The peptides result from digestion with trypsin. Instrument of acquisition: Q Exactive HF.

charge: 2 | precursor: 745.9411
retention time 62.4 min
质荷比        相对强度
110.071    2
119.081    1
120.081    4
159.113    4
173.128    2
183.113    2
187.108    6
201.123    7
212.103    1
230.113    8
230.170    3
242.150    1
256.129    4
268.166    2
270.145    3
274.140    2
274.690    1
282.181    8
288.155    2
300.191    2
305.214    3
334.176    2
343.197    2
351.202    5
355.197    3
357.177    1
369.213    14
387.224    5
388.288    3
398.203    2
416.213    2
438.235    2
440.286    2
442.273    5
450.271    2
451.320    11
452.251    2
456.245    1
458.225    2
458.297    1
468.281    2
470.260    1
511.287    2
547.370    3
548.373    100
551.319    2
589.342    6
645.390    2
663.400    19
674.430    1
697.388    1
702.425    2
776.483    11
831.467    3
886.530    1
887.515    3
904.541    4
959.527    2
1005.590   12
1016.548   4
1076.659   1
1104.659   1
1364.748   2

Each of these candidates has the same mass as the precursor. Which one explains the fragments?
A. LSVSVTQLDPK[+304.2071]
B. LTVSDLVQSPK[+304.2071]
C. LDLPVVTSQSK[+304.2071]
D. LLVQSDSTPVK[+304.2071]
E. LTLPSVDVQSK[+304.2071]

Option A: LSVSVTQLDPK[+304.2071].

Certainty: high, 99%
Labelled peaks: internal-SV-CO at 159.113 | a2 at 173.128 | b2-H2O at 183.113 | internal-SV at 187.108 | b2 at 201.123 | internal-TQ-H2O at 212.103 | internal-TQ at 230.113 | internal-QL at 242.150 | internal-SVS-H2O at 256.129 | internal-SVT-H2O at 270.145 | internal-SVS at 274.140 | b3-H2O at 282.181 | internal-SVT at 288.155 | b3 at 300.191 | cleaved tag at 305.214 | internal-TQL at 343.197 | internal-QLD at 357.177 | b4-H2O at 369.213 | b4 at 387.224 | internal-SVTQ at 416.213 | y1 at 451.320 | internal-TQLD at 458.225 | b5-H2O at 468.281 | y2 at 548.373 | y3-H2O at 645.390 | y3 at 663.400 | b7-H2O at 697.388 | y4 at 776.483 | y5-H2O at 886.530 | y5-NH3 at 887.515 | y5 at 904.541 | y6 at 1005.590 | y7 at 1104.659